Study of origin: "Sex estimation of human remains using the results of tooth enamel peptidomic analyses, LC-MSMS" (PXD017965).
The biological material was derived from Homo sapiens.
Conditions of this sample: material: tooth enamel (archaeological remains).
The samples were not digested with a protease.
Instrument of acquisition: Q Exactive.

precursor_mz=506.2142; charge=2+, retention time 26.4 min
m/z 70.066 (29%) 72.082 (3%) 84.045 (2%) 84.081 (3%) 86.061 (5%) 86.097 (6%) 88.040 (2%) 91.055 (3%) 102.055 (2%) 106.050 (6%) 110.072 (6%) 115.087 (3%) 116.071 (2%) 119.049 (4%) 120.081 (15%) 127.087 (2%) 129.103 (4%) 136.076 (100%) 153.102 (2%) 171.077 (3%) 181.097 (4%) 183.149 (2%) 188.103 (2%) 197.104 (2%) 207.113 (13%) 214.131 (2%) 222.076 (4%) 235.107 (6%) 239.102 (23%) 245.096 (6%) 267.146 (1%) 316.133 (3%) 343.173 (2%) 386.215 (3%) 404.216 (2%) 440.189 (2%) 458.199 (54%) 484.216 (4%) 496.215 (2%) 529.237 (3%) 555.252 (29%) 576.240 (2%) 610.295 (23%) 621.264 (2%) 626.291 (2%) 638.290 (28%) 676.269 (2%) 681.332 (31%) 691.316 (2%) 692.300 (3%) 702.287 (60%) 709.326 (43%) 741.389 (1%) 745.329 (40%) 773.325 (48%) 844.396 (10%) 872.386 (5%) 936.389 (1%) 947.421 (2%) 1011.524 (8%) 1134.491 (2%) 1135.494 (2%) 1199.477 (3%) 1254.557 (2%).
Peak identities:
ion	m/z
imm P	70.066
imm E-H2O	84.045
imm D	88.040
imm E	102.055
imm Y	136.076
b2-NH3	197.104
int(AY-CO)	207.113
b2	214.131
int(AY)	235.107
y2	239.102
int(PM(+15.99))	245.096
int(PM(+15.99)A)	316.133
b3	343.173
b4-H2O	440.189
b4	458.199
b5	555.252
b6-CH4SO	638.290
b6	702.287
b7-CH4SO	709.326
a7	745.329
b7	773.325
b8-CH4SO	872.386
b8	936.389
Likeliest peptide: GREDPM(+15.99)AYG, 99%
Mods: oxidation on M6; Theoretical neutral mass: 1010.4127 Da; Precursor error: +1.1 ppm; Intensity explained: 73%; Bond coverage: 7 of 8; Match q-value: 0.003; Protein match: Ameloblastin (AMBN, Q9NP70); Position in protein: 268-276; Neutral mass: 1010.414 Da; Order not shown by the fragments: G1-R2